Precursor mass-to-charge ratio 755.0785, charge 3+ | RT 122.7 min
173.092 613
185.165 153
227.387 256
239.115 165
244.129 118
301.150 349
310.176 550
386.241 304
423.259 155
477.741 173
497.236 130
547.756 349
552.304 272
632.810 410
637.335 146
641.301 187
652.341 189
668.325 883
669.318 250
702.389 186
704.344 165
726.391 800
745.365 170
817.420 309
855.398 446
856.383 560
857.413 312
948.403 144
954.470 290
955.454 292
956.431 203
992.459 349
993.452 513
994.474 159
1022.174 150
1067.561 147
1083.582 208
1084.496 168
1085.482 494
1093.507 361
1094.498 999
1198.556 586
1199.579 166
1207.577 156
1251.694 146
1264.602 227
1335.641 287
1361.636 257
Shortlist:
1) VLGTEHVLYAILHDGNALATR	highly likely
Elemental formula: C101H163N29O30; Calculated mass: 2262.2121 Da; Share of listed intensity explained: 12%; Backbone bonds with an ion: 7 of 20; Measured neutral mass: 2262.214 Da
Ion assignments:
| m/z | ion |
|---|---|
| 185.17 | a_2 |
| 477.74 | y_9^2 |
| 637.34 | b_6 |
| 702.39 | y_7 |
| 817.42 | y_8 |
| 954.47 | y_9 |
| 1067.56 | y_10 |
| 1083.58 | b_10 |
| 1251.69 | y_12 |

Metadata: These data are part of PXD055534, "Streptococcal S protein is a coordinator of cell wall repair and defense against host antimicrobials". The sample analysed here came from Streptococcus pneumoniae D39. Sample conditions: strain: D39; material: cell lysate; medium: C+Y medium; time: exponential phase (OD600 0.2); extract: GFP-Trap pull-down. Proteins were proteolysed with trypsin. Data acquired on Orbitrap Exploris 480.